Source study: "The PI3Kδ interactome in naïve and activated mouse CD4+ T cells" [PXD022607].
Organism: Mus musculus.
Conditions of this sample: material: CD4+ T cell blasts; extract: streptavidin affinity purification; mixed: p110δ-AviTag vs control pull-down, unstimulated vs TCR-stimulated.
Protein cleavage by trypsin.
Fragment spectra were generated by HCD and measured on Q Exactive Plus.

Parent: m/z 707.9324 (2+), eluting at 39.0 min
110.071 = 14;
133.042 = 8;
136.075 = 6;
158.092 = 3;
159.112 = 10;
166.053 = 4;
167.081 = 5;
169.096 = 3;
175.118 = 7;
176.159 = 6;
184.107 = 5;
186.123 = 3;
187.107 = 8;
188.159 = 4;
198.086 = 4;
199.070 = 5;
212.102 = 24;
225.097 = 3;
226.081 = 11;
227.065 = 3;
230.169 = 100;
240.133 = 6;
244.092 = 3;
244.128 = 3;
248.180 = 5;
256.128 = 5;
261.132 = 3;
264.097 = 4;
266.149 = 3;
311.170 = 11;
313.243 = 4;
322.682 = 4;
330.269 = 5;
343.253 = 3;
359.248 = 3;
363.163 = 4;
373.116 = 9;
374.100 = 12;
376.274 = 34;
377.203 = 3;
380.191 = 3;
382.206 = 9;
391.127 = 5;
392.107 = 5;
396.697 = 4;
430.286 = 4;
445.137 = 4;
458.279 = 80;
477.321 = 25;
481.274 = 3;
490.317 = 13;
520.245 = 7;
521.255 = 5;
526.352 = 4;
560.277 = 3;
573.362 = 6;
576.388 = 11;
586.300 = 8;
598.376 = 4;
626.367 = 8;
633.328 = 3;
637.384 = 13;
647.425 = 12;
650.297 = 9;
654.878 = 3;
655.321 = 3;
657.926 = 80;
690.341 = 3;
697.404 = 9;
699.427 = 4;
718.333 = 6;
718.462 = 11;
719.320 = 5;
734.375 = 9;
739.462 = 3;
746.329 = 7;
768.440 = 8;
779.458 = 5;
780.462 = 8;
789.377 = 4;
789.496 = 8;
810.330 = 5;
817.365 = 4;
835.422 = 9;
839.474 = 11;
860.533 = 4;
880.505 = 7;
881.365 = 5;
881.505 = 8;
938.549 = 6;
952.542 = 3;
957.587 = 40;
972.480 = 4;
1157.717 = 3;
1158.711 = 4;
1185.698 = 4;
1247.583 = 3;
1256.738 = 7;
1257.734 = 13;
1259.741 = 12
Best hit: (+229.16)-K(+100.02)PAAAAVTK(+229.16)
Assignment confidence: 90%
Close rivals: n/a
Modifications: a TMT 6/10/11-plex tag on the N-terminus, succinylation on K1 and a TMT 6/10/11-plex tag on K9
Chemical formula: C58[13C]8H113N13[15N]2O18
Theoretical neutral mass: 1413.8597 Da
Error: -6.7 ppm
Cleavages seen: 8 of 8
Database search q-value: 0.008
Species: Mus musculus
Precursor neutral mass: 1413.850 Da
What each peak is: 230.17 cleaved tag | 240.13 PAA internal | 311.17 PAAA internal | 359.25 y1-NH3 | 376.27 y1 | 382.21 PAAAA internal | 430.29 a1 | 458.28 b1 | 477.32 y2 | 481.27 PAAAAV internal | 576.39 y3 | 598.38 a3 | 626.37 b3 | 647.43 y4 | 697.40 b4 | 718.46 y5 | 768.44 b5 | 789.50 y6 | 839.47 b6 | 860.53 y7 | 938.55 b7 | 957.59 y8